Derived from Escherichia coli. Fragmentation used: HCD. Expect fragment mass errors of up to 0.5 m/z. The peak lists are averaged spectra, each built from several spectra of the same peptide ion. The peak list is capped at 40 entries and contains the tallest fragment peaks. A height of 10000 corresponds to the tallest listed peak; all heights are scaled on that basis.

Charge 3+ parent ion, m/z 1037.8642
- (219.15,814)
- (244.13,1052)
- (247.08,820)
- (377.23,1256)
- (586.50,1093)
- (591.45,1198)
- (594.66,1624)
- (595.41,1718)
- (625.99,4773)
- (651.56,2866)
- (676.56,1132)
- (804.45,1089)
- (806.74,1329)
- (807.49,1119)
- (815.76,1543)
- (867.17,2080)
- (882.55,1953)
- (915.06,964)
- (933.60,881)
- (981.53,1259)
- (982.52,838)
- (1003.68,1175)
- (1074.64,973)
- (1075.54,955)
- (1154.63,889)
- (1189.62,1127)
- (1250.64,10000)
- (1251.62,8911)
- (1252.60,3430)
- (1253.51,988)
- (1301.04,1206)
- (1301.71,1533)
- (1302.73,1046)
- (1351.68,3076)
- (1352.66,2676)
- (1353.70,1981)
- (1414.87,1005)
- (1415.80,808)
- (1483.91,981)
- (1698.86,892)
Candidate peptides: {"VFSNDKIQAANIINTMTPGDVYQTLTTR": "very high"}
Chemical formula: C135H219N37O45S
Monoisotopic mass: 3110.5706 Da
Intensity explained: 69%
Bond coverage: 13 of 27
Species: Escherichia coli
Residues the ladder does not order: V1-F2, S3-I7, Q8-A9, N11-I12, N14-T15, P18-D20, Y22-Q23, T24-L25, T26-R28
Marked peaks:
- (219.15,814) [a2]
- (244.13,1052) [unassigned]
- (247.08,820) [b2]
- (377.23,1256) [y3]
- (586.50,1093) [unassigned]
- (591.45,1198) [y5]
- (594.66,1624) [unassigned]
- (595.41,1718) [unassigned]
- (625.99,4773) [y11^2]
- (651.56,2866) [b12^2]
- (676.56,1132) [y12^2]
- (804.45,1089) [b7]
- (806.74,1329) [unassigned]
- (807.49,1119) [unassigned]
- (815.76,1543) [b15^2]
- (867.17,2080) [unassigned]
- (882.55,1953) [y7]
- (915.06,964) [unassigned]
- (933.60,881) [unassigned]
- (981.53,1259) [y8]
- (982.52,838) [y8 M+1]
- (1003.68,1175) [b9]
- (1074.64,973) [b10]
- (1075.54,955) [unassigned]
- (1154.63,889) [y21^2]
- (1189.62,1127) [unassigned]
- (1250.64,10000) [y11]
- (1251.62,8911) [y11 M+1]
- (1252.60,3430) [unassigned]
- (1253.51,988) [unassigned]
- (1301.04,1206) [unassigned]
- (1301.71,1533) [b12]
- (1302.73,1046) [b12 M+1]
- (1351.68,3076) [y12]
- (1352.66,2676) [y12 M+1]
- (1353.70,1981) [unassigned]
- (1414.87,1005) [b13]
- (1415.80,808) [b13 M+1]
- (1483.91,981) [unassigned]
- (1698.86,892) [unassigned]